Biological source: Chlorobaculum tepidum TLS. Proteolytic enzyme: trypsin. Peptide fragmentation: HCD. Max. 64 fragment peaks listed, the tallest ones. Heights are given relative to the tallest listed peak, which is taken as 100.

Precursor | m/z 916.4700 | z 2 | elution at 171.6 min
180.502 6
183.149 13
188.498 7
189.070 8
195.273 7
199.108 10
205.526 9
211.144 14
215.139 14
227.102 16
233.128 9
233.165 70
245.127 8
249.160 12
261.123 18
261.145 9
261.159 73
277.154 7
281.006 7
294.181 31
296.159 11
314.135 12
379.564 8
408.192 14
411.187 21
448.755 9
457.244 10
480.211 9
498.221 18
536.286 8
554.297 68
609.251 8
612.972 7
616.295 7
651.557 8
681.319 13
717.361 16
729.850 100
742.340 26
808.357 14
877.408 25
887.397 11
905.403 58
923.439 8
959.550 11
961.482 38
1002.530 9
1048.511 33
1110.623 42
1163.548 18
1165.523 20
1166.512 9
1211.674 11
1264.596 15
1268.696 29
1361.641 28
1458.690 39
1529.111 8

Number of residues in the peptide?
15 residues long.

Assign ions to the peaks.
294.18 y2 +FK; 457.24 y3 +Y; 554.30 y4 +P; 717.36 y5 +Y; 961.48 y7 +PF; 1048.51 y8 +S; 1163.55 y9 +D; 1264.60 y10 +T; 1361.64 y11 +P; 681.32 y11++; 1458.69 y12 +P; 729.85 y12++; 261.16 b2 +IF; 277.15 y2-NH3; 536.29 y4-H2O; 233.17 a2; 183.15 LP-CO internal; 199.11 PT internal; 211.14 LP internal; 233.13 YP-CO internal; 245.13 PF internal; 261.12 YP internal; 296.16 PPT internal; 314.14 PTD internal; 408.19 PFY internal; 411.19 PPTD internal; 498.22 PPTDS internal

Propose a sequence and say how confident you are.
IFLPPTDSPFYPYFK (very strong, 99%)